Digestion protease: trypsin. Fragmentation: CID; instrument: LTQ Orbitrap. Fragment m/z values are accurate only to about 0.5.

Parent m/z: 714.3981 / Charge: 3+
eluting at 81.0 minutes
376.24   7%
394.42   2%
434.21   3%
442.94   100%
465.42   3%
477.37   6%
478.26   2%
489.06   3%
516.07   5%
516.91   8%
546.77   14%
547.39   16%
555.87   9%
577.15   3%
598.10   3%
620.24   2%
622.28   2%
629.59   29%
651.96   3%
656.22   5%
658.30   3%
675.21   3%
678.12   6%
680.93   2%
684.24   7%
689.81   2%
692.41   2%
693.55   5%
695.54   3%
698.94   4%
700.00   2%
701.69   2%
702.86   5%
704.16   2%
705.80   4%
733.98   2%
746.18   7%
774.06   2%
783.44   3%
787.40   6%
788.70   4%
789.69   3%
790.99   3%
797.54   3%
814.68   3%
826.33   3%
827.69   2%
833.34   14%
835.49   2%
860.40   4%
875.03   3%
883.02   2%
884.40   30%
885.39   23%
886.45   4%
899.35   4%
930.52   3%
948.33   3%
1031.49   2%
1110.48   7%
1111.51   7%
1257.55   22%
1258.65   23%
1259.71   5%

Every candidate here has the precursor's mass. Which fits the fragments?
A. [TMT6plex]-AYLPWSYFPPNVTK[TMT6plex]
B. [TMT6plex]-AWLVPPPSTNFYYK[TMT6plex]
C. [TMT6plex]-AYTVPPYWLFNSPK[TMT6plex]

[TMT6plex]-AYLPWSYFPPNVTK[TMT6plex], option A. Matched b and y ions per candidate: 14 for A, 3 for B and 2 for C.

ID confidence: near certain, 99%
Fragment matches:
376.24 y_1
442.94 y_6(2+)
477.37 y_2
478.26 y_2 isotope
546.77 b_7-H2O(2+)
555.87 b_7(2+)
629.59 b_8(2+)
787.40 y_5
833.34 b_12(2+)
860.40 b_5
884.40 y_6
1031.49 y_7
1110.48 b_7
1257.55 b_8